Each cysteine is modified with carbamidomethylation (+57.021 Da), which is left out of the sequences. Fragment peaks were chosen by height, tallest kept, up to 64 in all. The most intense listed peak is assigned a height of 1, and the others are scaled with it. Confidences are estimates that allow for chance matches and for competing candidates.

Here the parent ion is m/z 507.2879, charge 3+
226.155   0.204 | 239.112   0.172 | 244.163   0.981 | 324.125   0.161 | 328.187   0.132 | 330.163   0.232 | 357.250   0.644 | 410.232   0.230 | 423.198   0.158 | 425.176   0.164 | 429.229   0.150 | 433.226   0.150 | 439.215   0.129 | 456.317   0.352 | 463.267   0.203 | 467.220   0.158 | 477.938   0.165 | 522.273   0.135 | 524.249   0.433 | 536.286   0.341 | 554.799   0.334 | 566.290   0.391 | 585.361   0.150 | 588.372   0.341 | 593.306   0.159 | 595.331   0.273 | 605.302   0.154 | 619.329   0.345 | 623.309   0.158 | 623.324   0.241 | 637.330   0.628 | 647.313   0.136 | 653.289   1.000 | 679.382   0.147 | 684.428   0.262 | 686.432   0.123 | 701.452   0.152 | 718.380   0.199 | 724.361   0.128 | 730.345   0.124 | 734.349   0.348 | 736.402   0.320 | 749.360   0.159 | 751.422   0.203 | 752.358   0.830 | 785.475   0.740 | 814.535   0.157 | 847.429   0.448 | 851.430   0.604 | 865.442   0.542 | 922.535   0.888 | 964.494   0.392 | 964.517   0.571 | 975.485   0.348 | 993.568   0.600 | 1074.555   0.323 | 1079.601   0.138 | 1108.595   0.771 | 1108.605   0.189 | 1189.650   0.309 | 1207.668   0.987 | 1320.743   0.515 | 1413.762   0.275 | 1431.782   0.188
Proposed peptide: AQIVDAHTVEVLPK (0.99)
Modified residues: none
Formula: C68H114N18O21
Error: +0.8 ppm
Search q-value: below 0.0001
Protein's organism: Caulobacter vibrioides
Observed mass: 1518.842 Da
Residues whose order the peaks leave open: A1-Q2, P13-K14
Peaks accounted for:
y(2)-H2O	226.155
y(2)	244.163
IVD internal	328.187
TVE internal	330.163
y(3)	357.250
VDAH internal	423.198
DAHT internal	425.176
y(4)	456.317
HTVE internal	467.220
b(10)-NH3^2	524.249
y(10)^2	554.799
y(5)	585.361
y(11)-H2O^2	595.331
y(6)	684.428
y(7)	785.475
y(8)	922.535
y(9)	993.568
y(10)	1108.595
y(11)-H2O	1189.650
y(11)	1207.668
y(12)	1320.743
y(13)-NH3	1431.782

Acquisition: The origin of the sample is Caulobacter vibrioides NA1000. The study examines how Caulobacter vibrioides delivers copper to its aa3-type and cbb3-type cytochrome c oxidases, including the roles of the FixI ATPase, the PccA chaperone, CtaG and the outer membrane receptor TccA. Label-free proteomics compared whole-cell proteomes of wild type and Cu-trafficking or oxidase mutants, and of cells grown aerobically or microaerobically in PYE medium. Sample details: strain: NA1000; material: whole cells. Cleaved with trypsin. Measurements were performed with timsTOF Pro as the instrument.